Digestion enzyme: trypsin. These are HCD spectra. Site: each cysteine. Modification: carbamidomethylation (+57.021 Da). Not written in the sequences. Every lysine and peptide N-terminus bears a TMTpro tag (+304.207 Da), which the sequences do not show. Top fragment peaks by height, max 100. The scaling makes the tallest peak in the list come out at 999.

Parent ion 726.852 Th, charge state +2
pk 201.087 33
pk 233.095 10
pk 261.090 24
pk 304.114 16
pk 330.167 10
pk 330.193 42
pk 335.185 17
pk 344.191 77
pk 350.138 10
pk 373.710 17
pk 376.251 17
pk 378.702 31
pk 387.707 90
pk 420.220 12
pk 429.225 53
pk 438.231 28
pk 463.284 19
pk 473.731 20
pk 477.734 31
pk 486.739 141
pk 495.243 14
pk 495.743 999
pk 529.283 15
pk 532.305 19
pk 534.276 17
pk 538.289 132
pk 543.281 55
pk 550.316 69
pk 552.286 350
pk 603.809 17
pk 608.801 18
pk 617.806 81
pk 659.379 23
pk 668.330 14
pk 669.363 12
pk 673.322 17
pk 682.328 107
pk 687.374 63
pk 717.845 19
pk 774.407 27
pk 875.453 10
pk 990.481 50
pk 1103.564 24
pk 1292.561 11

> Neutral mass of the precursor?
1451.689 Da = 2 × (m/z − 1.00728).

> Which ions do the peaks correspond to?
350.138 y3 +MEA | 376.251 b1 +A | 463.284 b2 +S | 550.316 b3 +S | 687.374 b4 +H | 774.407 b5 +S | 387.707 b5 2+ | 875.453 b6 +T | 438.231 b6 2+ | 990.481 b7 +D | 495.743 b7 2+ | 1103.564 b8 +L | 552.286 b8 2+ | 617.806 b9 2+ +M | 682.328 b10 2+ +E | 201.087 y2-H2O | 532.305 b3-H2O | 669.363 b4-H2O | 378.702 b5-H2O 2+ | 429.225 b6-H2O 2+ | 486.739 b7-H2O 2+ | 543.281 b8-H2O 2+ | 608.801 b9-H2O 2+ | 673.322 b10-H2O 2+ | 659.379 a4 | 717.845 parent-H2O 2+ | 233.095 int. ME-CO | 261.090 int. ME | 304.114 int. STD | 330.167 int. TDL

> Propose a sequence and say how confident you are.
ASSHSTDLMEA
Probability correct: 99%

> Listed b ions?
b1, b2, b3, b4, b5, b6, b7, b8, b9 and b10.

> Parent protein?
Isoform M1 of Pyruvate kinase PKM (Pkm, P52480-2), residues 401 to 411.

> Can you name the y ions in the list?
y3.

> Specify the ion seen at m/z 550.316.
That's b3 at m/z 550.316, in other words the first 3 residues (ASS), charge 1+.